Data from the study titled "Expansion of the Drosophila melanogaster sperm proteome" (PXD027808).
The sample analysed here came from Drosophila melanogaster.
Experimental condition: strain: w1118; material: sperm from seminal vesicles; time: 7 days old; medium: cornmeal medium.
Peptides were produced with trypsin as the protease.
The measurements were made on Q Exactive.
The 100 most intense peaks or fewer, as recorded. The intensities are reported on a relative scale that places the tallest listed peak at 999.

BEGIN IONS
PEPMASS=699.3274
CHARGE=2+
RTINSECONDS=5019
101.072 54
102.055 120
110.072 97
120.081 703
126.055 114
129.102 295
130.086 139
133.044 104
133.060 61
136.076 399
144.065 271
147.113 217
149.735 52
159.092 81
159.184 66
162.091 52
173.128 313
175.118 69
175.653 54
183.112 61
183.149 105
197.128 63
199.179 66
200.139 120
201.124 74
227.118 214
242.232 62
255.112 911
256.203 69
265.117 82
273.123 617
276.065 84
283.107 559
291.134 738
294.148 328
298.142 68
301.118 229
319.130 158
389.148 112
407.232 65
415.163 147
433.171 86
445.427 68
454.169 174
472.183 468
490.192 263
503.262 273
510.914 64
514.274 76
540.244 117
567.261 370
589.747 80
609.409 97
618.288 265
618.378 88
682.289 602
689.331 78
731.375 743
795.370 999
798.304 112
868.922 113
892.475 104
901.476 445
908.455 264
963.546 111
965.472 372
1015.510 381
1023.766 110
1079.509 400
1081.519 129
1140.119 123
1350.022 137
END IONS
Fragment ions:
y1 +K	147.113
y2 +M[+15.9949]	294.148
y3 +L	407.232
y4 +C[+57.0215]	567.261
y5 +D	682.289
y6 +I	795.370
y7 +L	908.455
y8 +G	965.472
b2 +[+42.0106]-EF	319.130
b3 +N	433.171
b4 +G	490.192
y1-H2O	129.102
y1-NH3	130.086
y4-CH4SO	503.262
y5-CH4SO	618.288
y6-CH4SO	731.375
y8-CH4SO	901.476
b2-H2O	301.118
b3-H2O	415.163
b4-H2O	472.183
a1	144.065
a2	291.134
DC[+57.0215] internal	276.065
IDC[+57.0215] internal	389.148
imm. E	102.055
imm. F	120.081
imm. C(cam)	133.044
Best candidate: [+42.0106]-EFNGLIDC[+57.0215]LM[+15.9949]K (confidence 0.60)